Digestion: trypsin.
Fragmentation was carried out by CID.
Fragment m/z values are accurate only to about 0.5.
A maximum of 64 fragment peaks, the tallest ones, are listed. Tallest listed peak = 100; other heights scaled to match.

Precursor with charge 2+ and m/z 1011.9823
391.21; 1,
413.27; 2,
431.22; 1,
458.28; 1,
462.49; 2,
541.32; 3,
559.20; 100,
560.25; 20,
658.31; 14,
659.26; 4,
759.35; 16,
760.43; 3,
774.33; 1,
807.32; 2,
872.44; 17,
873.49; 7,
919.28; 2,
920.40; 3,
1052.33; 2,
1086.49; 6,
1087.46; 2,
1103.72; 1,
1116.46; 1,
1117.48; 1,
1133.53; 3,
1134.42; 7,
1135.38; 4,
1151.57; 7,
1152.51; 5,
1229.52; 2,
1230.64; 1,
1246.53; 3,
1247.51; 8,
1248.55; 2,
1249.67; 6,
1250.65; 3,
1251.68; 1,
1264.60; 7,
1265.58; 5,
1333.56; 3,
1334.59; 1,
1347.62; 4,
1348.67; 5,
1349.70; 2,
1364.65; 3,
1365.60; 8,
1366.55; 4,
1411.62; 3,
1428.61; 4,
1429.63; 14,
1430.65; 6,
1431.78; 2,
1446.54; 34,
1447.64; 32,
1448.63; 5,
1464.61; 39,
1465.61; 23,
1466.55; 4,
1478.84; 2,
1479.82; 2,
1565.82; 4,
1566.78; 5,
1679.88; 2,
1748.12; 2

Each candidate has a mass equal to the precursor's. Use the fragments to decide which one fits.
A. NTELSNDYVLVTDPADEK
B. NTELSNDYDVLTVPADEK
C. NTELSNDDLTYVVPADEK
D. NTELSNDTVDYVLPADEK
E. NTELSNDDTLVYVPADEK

Pick B, NTELSNDYDVLTVPADEK.

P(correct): 0.99
Peak identities: y3 (391.21); y5 (559.20); y6 (658.31); y7 (759.35); y8 (872.44); y10 (1086.49); y11 (1249.67); y12 (1364.65); y14 (1565.82); b6 (659.26); b7 (774.33); b9 (1052.33); b10 (1151.57); b11 (1264.60); b12 (1365.60); b13 (1464.61); y5-H2O (541.32); b8-NH3 (920.40); b10-H2O (1133.53); b10-NH3 (1134.42); b11-H2O (1246.53); b11-NH3 (1247.51); b12-NH3 (1348.67); b13-H2O (1446.54); y5 13C (560.25); y7 13C (760.43); y8 13C (873.49); y10 13C (1087.46); b10-NH3 13C (1135.38); b10 13C (1152.51); b11-NH3 13C (1248.55); y11 13C (1250.65); b11 13C (1265.58); b12-NH3 13C (1349.70); b12 13C (1366.55); b13-H2O 13C (1447.64); b13 13C (1465.61)